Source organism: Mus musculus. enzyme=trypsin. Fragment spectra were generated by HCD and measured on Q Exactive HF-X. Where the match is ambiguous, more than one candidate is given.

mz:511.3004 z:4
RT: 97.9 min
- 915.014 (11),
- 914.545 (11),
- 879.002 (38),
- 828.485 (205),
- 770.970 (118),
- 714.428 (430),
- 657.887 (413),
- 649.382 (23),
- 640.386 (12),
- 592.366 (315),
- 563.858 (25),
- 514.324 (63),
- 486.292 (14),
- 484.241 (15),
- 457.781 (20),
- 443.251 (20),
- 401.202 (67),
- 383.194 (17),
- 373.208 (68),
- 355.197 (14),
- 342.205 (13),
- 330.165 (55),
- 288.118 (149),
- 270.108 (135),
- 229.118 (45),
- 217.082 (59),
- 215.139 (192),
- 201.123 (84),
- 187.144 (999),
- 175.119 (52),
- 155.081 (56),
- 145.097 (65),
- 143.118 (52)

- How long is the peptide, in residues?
  Residues: 18.

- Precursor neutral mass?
  2041.172 Da, where the mass equals 4 times (m/z − 1.00728).

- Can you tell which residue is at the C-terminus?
  Arginine, symbol R.

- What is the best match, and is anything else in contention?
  {"TLATDILMGVLKEVVRQR": "firm"}

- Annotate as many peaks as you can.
  y1: 175.119
a2: 187.144
internal-DI-CO: 201.123
b2: 215.139
internal-TD: 217.082
internal-DI: 229.118
internal-ATD-H2O: 270.108
internal-ATD: 288.118
internal-TDI: 330.165
internal-DIL: 342.205
internal-LATD: 401.202
internal-TDIL: 443.251
y7 2+: 457.781
b5-H2O: 484.241
y8 2+: 514.324
y9 2+: 563.858
y10 2+: 592.366
y5-NH3: 640.386
y11 2+: 657.887
y12 2+: 714.428
y13 2+: 770.970
y14 2+: 828.485
y15 2+: 879.002
y7: 914.545